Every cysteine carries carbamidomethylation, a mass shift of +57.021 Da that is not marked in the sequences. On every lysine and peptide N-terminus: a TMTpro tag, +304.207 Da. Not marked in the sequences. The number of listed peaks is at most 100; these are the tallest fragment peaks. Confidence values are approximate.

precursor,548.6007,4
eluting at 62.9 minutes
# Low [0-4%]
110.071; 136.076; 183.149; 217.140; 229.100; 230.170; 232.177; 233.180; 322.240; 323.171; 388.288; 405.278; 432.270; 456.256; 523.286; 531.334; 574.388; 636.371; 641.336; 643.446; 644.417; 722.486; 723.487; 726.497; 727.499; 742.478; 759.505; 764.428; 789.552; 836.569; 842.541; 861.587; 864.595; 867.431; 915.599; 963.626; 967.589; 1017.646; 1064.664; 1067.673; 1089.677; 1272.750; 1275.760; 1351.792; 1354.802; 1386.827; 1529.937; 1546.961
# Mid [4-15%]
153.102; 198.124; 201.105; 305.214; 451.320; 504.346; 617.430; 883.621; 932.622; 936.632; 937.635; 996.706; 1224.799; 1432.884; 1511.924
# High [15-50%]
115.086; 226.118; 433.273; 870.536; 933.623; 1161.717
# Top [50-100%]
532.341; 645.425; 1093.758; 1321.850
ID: QVLPQPMPIKK
Match confidence: firm
Not ruled out: none
Modified residues: only the fixed ones | Calculated mass: 2190.3744 Da | Error: -0.3 ppm | Matched intensity: 71% | Protein's organism: Rattus norvegicus | Precursor neutral mass: 2190.374 Da | Order not fixed by the main ion series: none
Fragment matches: internal-PQ-CO (198.12) | internal-PM-CO (201.11) | internal-PQ (226.12) | internal-PM (229.10) | cleaved tag (305.21) | internal-PQP (323.17) | a1 (405.28) | b1 (433.27) | y1 (451.32) | a2 (504.35) | b2 (532.34) | a3 (617.43) | internal-PIK (643.45) | b3 (645.43) | b4 (742.48) | a5 (842.54) | b5 (870.54) | y2 (883.62) | b6 (967.59) | y3 (996.71) | y4 (1093.76) | y5 (1224.80) | y6 (1321.85) | y7-NH3 (1432.88) | y8-NH3 (1529.94) | y8 (1546.96)

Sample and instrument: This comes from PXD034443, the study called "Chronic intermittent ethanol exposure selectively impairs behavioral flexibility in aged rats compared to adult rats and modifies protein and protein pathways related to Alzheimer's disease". The sample material stems from Rattus norvegicus. Recorded for this sample: material: hippocampus; time: aged (70 weeks old at start); tmt mix: ethanol gavage and water gavage rats; fraction: 21. The peptides come from proteins digested with trypsin. Spectrometer: Q Exactive HF.